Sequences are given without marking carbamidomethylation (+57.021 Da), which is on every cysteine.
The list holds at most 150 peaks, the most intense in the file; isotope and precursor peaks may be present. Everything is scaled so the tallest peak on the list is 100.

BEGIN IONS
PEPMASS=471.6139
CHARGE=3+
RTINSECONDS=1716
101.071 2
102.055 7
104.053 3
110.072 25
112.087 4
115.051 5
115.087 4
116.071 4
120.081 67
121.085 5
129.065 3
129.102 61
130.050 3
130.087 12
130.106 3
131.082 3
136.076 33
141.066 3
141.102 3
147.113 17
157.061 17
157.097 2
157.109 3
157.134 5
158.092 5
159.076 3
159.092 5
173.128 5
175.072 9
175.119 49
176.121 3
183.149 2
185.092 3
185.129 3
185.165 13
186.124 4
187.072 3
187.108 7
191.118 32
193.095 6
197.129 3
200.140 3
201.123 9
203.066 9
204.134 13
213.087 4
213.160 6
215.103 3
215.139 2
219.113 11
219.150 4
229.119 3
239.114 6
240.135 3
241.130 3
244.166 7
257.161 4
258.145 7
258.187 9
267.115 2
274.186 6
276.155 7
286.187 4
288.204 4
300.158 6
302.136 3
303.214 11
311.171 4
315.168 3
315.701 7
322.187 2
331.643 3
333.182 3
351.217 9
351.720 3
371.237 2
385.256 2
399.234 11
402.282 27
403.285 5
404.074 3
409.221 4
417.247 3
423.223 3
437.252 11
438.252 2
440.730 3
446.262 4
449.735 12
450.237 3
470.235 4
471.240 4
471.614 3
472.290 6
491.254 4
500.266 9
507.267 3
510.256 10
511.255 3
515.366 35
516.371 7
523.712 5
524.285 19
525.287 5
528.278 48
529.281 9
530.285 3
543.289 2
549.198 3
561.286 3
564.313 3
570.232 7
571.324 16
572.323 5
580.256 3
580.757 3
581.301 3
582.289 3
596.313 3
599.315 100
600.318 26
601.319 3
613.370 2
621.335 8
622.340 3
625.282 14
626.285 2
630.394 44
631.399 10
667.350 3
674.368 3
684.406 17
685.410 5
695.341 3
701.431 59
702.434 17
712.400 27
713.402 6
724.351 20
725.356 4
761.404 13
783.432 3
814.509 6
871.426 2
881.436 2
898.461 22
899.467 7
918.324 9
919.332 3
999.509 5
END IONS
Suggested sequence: RELEAIADIVKR, confident, 99%
Mods: none
Chemical formula: C61H109N19O19
Calculated monoisotopic mass: 1411.8147 Da
Precursor error: +3.6 ppm
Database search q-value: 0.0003
Precursor neutral mass: 1411.820 Da
Order not fixed by the main ion series: R1-L3
Peak assignments:
  175.119 y1
  303.214 y2
  402.282 y3
  515.366 y4
  258.187 y4++
  630.394 y5
  315.701 y5++
  701.431 y6
  351.217 y6++
  814.509 y7
  399.234 b3
  528.278 b4
  599.315 b5
  300.158 b5++
  712.400 b6
  783.432 b7
  898.461 b8
  449.735 b8++
  157.109 y1-H2O
  158.092 y1-NH3
  286.187 y2-NH3
  385.256 y3-NH3
  613.370 y5-NH3
  684.406 y6-NH3
  191.118 b3-H2O++
  581.301 b5-H2O
  582.289 b5-NH3
  881.436 b8-NH3
  440.730 b8-H2O++
  371.237 a3
  571.324 a5
  471.614 prec+++
  157.134 internal-AI-CO
  159.076 internal-AD-CO
  185.129 internal-AI
  185.165 internal-IV-CO
  187.072 internal-AD
  201.123 internal-DI-CO
  213.160 internal-IV
  229.119 internal-DI
  102.055 E immonium
  112.087 R-NH3 immonium
  176.121 y1 isotope
  351.720 y6++ isotope
  403.285 y3 isotope
  450.237 b8++ isotope
  516.371 y4 isotope
  529.281 b4 isotope
  530.285 b4 2nd isotope
  572.323 a5 isotope
  600.318 b5 isotope
  601.319 b5 2nd isotope
  631.399 y5 isotope
  685.410 y6-NH3 isotope
  702.434 y6 isotope
  713.402 b6 isotope
  899.467 b8 isotope

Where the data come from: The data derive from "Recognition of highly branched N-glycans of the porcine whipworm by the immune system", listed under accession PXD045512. The specimen is from Trichuris suis. The enzyme used for digestion was trypsin. Spectrometer: Q Exactive.